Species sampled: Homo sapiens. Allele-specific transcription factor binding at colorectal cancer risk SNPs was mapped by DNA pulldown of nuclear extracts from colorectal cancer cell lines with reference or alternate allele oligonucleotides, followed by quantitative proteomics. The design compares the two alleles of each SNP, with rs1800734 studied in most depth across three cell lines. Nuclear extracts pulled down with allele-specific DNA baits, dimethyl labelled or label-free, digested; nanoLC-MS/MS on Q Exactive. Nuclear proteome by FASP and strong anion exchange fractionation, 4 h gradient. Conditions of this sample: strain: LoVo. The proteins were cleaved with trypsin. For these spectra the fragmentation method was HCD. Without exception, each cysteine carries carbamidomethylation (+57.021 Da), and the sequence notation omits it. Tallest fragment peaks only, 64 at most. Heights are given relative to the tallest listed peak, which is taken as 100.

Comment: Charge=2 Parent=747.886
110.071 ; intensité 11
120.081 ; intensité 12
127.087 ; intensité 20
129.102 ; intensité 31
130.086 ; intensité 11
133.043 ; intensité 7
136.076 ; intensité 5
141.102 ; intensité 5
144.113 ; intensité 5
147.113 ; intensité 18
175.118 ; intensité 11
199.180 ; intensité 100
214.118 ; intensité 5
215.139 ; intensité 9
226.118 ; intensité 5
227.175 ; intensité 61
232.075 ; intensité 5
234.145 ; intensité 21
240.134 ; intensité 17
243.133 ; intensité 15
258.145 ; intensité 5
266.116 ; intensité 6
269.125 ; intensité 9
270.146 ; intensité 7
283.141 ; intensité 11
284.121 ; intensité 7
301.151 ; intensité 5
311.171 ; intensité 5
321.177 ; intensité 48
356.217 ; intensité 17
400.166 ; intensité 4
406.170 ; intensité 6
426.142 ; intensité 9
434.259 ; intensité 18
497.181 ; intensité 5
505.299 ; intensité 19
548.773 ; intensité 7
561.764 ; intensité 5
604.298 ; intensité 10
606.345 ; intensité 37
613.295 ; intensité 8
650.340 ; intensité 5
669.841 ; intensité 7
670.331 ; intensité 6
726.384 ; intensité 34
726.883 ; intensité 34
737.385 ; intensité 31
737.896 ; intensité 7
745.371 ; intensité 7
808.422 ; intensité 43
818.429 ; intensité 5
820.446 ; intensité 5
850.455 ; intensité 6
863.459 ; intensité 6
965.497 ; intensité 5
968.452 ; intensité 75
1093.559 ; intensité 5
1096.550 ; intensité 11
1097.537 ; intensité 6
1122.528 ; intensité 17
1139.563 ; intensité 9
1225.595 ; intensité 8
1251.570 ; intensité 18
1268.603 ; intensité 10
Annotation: 129.102 a1; 130.086 y1-17; 133.043 C(cam) immonium; 147.113 y1; 215.139 int LE-28; 232.075 int CA; 234.145 y2; 240.134 int EK-18; 243.133 int LE; 258.145 int EK; 321.177 y3; 434.259 y4; 505.299 y5; 548.773 y10^2; 604.298 y11-18^2; 606.345 y6; 613.295 y11^2; 669.841 y12^2; 737.385 y7; 808.422 y8; 968.452 y9; 1096.550 y10; 1225.595 y11
Sequence: (+43.01)-LLEKCAMTALSSK - good, 90%; else LLEK(+43.01)CAMTALSSK - speculative, 5%
The doubt is over which residue is modified.
Molecular formula: C62H111N17O21S2
Share of listed intensity explained: 47%
From protein: T-complex protein 1 subunit eta (CCT7, Q99832)
Residues whose order the peaks leave open: none